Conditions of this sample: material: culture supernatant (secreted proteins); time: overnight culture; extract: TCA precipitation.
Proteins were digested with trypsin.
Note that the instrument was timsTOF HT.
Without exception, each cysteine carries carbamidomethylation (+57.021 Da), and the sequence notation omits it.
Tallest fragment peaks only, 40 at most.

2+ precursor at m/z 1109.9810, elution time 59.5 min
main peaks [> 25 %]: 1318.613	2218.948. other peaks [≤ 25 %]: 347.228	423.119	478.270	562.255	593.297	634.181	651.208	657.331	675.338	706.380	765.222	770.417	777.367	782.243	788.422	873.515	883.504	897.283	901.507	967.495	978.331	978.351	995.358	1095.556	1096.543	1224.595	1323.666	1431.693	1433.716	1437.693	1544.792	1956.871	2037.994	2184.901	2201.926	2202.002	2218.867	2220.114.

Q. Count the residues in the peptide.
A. It has 18 residues.

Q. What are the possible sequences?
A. MMCNNMNVEQNFLDMISK [near certain, 99%]

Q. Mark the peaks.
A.
347.23  y3
423.12  b3
478.27  y4
593.30  y5
634.18  b5-NH3
651.21  b5
706.38  y6
765.22  b6-NH3
782.24  b6
967.50  y8
978.33  b8-NH3
995.36  b8
1095.56  y9
1224.60  y10
1323.67  y11
1437.69  y12
1956.87  y16
2218.95  precursor

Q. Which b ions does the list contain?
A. b3, b5, b6 and b8.

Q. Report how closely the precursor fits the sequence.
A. The expected m/z is 1109.9747, making the error +5.6 ppm.